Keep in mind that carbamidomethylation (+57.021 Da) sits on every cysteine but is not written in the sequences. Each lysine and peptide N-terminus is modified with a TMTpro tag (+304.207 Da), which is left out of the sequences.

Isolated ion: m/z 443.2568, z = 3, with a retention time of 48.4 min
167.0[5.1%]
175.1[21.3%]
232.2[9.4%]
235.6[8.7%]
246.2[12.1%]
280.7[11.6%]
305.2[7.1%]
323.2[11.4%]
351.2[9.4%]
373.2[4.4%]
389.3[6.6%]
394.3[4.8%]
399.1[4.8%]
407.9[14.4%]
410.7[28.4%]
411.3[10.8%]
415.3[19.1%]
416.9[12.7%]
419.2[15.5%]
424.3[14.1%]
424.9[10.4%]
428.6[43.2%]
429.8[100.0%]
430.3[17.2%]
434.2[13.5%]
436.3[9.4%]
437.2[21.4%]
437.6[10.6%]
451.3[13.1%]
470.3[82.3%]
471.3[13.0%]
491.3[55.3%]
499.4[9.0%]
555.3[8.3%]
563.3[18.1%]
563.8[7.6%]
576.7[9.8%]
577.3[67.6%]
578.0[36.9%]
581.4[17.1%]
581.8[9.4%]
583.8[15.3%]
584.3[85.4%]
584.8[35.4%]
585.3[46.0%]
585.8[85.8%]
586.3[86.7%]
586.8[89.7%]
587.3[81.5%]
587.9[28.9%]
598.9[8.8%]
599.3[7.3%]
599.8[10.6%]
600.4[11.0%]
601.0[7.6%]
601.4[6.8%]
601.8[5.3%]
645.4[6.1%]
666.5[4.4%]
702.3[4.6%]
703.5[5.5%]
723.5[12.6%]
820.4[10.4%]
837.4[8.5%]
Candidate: WPGGRPPTR, probability 99%
Modifications: only the fixed ones | Calculated mass: 1326.7481 Da | Mass error: +0.3 ppm | Backbone bonds with an ion: 6 of 8 | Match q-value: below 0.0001 | Protein: Exoenzymes regulatory protein AepA in lipid-linked oligosaccharide synthesis cluster (KY5_1166c, A0A291Q3Y6) | Protein positions: 134-142 | Species: Streptomyces formicae | Neutral mass: 1326.749 Da | Residues the ladder does not order: P2-G3, P7-T8
Matched peaks: b_5²⁺ (429.8), y_4 (470.3), b_8²⁺ (577.3), b_1 (491.3), y_1 (175.1), y_8²⁺ (419.2), y_4 M+1 (471.3), prec-H2O³⁺ (437.6), y_4²⁺ (235.6), y_8 (837.4), b_3 (645.4), b_4 (702.3), y_3 (373.2)

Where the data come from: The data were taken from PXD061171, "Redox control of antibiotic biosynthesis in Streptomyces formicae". The sample analysed here came from Streptomyces formicae. Sample details: material: whole-cell biomass; medium: SFM agar; time: 5 days growth. Protein cleavage by trypsin. Run on Orbitrap Eclipse, fragmented with CID. The fragment scans are low resolution (about ±0.5 m/z).